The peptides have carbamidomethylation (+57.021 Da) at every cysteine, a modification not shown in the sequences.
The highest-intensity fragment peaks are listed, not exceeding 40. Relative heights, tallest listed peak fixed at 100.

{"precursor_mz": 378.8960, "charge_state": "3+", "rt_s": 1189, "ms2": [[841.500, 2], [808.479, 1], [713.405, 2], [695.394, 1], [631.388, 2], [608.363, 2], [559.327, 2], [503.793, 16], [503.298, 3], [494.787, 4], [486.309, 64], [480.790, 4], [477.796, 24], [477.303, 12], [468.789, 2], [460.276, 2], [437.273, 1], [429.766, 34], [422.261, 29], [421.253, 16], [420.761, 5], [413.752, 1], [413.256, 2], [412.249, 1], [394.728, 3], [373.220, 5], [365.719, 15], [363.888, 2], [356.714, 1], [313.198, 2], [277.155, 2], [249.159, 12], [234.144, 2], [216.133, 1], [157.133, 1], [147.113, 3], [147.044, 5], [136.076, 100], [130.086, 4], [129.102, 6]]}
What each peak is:
immonium Y 136.076
y8++ 486.309
y7++ 429.766
y8-NH3++ 477.796
y7-NH3++ 421.253
a2 249.159
y8-H2O++ 477.303
y1-H2O 129.102
parent-NH3+++ 373.220
y7-H2O++ 420.761
y1-NH3 130.086
b8++ 494.787
b6++ 394.728
y1 147.113
b2 277.155
y5 631.388
y7-NH3 841.500
y2 234.144
y2-H2O 216.133
Putative peptide: YLARQRLSK
Assignment confidence: 0.99
Modifications: none
Elemental formula: C50H87N17O13
Mass error: -0.7 ppm
Share of listed intensity explained: 76%
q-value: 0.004
Observed mass: 1133.666 Da

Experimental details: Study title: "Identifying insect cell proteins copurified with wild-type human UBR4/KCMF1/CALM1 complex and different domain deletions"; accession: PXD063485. This sample is of Trichoplusia ni origin. Sample details: strain: High Five cells; material: purified recombinant human UBR4/KCMF1/CALM1 complex with copurified insect proteins; extract: HisTrap affinity and size-exclusion purification. The peptides result from digestion with trypsin. Mass spectrometer Orbitrap Exploris 480, fragmentation HCD.